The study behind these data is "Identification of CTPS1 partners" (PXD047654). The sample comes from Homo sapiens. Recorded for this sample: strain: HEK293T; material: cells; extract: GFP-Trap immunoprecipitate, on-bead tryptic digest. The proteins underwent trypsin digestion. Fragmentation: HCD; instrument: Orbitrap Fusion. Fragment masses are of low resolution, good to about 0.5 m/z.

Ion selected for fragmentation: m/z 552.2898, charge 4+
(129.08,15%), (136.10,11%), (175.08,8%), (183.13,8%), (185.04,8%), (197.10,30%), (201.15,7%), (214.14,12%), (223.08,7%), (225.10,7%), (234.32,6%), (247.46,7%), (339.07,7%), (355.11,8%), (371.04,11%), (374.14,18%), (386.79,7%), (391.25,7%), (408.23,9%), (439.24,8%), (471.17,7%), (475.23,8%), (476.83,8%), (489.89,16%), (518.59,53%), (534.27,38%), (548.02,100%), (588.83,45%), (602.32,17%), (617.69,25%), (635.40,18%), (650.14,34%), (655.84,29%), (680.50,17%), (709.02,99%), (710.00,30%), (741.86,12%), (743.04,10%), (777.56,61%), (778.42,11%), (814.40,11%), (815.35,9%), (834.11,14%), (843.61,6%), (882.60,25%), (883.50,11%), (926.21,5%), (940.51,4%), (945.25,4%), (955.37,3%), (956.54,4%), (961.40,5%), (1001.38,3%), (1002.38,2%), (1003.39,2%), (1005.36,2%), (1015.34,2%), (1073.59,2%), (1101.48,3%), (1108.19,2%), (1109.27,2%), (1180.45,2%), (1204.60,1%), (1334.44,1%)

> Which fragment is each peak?
175.08 y1, 374.14 y3, 602.32 y5, 814.40 y7, 961.40 y8, 680.50 y11²⁺, 709.02 y12²⁺, 777.56 y13²⁺, 518.59 y13³⁺, 834.11 y14²⁺, 882.60 y15²⁺, 588.83 y15³⁺, 926.21 y16²⁺, 617.69 y16³⁺, 655.84 y17³⁺, 225.10 b2-NH3, 339.07 b3-NH3, 843.61 b15-H2O²⁺, 214.14 a2, 635.40 b6-H2O or b17³⁺, 548.02 precursor-H2O⁴⁺

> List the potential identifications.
{"QLNSPLHGLERFPDVEAQR": "99%"}